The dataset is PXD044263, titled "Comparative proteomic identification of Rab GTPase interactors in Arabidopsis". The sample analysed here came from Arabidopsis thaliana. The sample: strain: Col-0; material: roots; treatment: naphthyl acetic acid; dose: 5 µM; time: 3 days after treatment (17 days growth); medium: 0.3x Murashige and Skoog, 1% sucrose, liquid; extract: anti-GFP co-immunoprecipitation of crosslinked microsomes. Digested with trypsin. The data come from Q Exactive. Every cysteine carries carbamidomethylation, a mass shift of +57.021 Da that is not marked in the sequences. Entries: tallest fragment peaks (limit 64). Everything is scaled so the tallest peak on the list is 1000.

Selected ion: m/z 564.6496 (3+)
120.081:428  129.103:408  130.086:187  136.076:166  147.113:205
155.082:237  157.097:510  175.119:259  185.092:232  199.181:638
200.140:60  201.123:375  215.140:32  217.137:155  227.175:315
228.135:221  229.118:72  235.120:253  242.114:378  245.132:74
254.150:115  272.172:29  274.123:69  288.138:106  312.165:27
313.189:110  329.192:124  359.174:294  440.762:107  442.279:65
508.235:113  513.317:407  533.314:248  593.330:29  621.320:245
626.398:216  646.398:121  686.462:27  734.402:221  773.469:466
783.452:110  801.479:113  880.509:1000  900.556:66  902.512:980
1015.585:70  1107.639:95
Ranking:
1) SPGVMLNIPHICLIK (confidence 0.99)
Modified residues: only the fixed ones
Molecular formula: C76H130N20O19S2
Monoisotopic mass: 1690.9263 Da
Precursor mass error: +0.4 ppm
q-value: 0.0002
Neutral mass: 1690.927 Da
Order taken from the database: S1-P2, V4-L6, N7-I8, C12-I14
Fragment assignments:
147.11	y1
533.31	y4
646.40	y5
783.45	y6
880.51	y7
440.76	y7++
1107.64	y9
185.09	b2
242.11	b3
129.10	y1-H2O
130.09	y1-NH3
157.10	a2
254.15	internal-PGV
288.14	internal-GVM
359.17	internal-MLN
508.24	internal-PHIC
621.32	internal-PHICL
734.40	internal-PHICLI
Likely co-fragmented peptide: LLEFIAIGPR (2+, m/z 564.84): y1 175.12, b2 227.18, y2 272.17, y3 329.19, y4 442.28, y5 513.32, y6 626.40, y7 773.47, y8 902.51